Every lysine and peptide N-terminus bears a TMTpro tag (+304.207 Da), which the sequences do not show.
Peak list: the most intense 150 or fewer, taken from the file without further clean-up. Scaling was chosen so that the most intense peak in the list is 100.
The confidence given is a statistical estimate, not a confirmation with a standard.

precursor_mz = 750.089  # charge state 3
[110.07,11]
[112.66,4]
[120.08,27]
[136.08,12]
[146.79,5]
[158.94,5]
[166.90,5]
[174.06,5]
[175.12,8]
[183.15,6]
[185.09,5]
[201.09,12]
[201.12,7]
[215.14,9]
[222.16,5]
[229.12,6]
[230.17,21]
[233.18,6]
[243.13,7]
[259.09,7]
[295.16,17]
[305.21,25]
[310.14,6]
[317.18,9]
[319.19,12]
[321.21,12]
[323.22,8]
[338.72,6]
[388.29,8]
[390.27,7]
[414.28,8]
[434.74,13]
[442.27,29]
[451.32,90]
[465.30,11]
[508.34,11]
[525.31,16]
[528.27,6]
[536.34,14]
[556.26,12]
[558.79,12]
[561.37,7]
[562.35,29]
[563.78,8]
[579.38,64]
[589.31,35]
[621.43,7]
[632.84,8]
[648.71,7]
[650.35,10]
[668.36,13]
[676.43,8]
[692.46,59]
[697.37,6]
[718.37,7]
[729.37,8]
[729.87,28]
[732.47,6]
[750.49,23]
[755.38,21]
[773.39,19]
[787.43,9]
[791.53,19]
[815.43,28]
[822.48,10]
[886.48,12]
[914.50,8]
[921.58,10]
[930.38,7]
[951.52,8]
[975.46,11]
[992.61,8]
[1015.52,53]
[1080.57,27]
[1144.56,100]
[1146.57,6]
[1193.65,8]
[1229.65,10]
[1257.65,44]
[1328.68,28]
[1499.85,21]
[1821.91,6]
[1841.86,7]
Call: HM[Oxidation]PSLEELAEVLQK (confidence 0.99)
Chemical formula: C87[13C]14H168N20[15N]4O30S; Calculated monoisotopic mass: 2247.2430 Da; Share of listed intensity explained: 64%; Protein match: Ester hydrolase C11orf54 homolog (Q91V76); Species: Mus musculus; Peptide ends: one end was not made by the enzyme; Order taken from the database: P3-S4
Fragment matches: 451.32 is y1; 579.38 is y2; 692.46 is y3; 791.53 is y4; 442.27 is b1; 589.31 is b2; 295.16 is b2²⁺; 773.39 is b4; 886.48 is b5; 1015.52 is b6; 1144.56 is b7; 1257.65 is b8; 1328.68 is b9; 729.37 is b10²⁺; 561.37 is y2-H2O; 562.35 is y2-NH3; 525.31 is b2-CH4SO; 755.38 is b4-H2O; 822.48 is b5-CH4SO; 434.74 is b5-H2O²⁺; 951.52 is b6-CH4SO; 1080.57 is b7-CH4SO; 563.78 is b7-H2O²⁺; 1193.65 is b8-CH4SO; 414.28 is a1; 1229.65 is a8; 185.09 is PS internal; 201.09 is AE internal; 201.12 is SL internal; 215.14 is LE-CO internal; 229.12 is EV internal; 243.13 is LE internal; 259.09 is EE internal; 556.26 is PSLEE internal; 110.07 is imm. H; 305.21 is whole tag

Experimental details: The sample derives from Mus musculus. Proteomic atlas of aging across eight mouse tissues (aorta, brain, heart, kidney, liver, lung, gastrocnemius muscle, abdominal skin) from male mice aged 6, 15, 24 and 30 months, with 4 biological replicates per age. Whole-tissue lysates and, for five tissues, a low-soluble protein-enriched fraction were analysed with TMT16plex labelling, so each multiplexed run combines all ages. Sample conditions: strain: C57BL/6J; genotype: wild type; mixed in run: ages 6, 15, 24 and 30 months. Digested with trypsin. Acquisition instrument: Orbitrap Fusion Lumos.